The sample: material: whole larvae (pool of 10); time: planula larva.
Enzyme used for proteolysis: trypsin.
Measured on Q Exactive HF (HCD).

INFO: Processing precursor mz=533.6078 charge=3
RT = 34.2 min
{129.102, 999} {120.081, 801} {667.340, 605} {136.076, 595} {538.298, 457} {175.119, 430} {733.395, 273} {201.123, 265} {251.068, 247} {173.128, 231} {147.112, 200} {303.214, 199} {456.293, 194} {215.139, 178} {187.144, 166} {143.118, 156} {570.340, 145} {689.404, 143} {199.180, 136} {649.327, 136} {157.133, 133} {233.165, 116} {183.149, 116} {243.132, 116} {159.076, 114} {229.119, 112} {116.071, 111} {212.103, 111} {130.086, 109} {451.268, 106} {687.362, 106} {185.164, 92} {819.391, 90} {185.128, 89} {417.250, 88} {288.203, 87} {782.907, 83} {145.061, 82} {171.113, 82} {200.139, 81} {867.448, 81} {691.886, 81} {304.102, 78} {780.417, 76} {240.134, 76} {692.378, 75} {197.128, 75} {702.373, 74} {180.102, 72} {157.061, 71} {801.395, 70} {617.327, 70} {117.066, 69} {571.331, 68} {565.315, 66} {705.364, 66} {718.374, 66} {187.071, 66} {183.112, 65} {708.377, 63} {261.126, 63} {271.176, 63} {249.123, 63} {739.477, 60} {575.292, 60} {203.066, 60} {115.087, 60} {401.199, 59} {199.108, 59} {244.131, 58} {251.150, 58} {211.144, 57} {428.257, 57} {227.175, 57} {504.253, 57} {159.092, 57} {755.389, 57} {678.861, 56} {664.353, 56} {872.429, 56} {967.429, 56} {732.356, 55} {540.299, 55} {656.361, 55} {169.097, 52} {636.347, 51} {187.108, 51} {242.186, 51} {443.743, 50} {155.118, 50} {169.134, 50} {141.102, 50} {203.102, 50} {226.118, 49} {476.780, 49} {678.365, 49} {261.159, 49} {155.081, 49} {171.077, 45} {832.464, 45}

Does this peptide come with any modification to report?
Yes. To report: oxidation on M2.

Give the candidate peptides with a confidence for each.
IM[+15.9949]KDLDSLESYLR
Certainty: high
Next best: nothing close

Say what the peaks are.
{"175.12": "y1", "288.20": "y2", "451.27": "y3", "538.30": "y4", "667.34": "y5", "780.42": "y6", "867.45": "y7", "261.13": "b2", "504.25": "b4", "617.33": "b5", "732.36": "b6", "819.39": "b7", "271.18": "y2-NH3", "649.33": "y5-H2O", "197.13": "b2-CH4SO", "755.39": "b7-CH4SO", "801.40": "b7-H2O", "401.20": "b7-H2O^2+", "136.08": "imm. Y"}

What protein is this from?
HYR domain-containing protein (pdam_00019810, A0A3M6TRM7, Pocillopora damicornis), residues 797 to 809 (not unique: other genes encoding it, 1).

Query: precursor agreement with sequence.
m/z calculated: 533.6080. Resulting error: -0.4 ppm.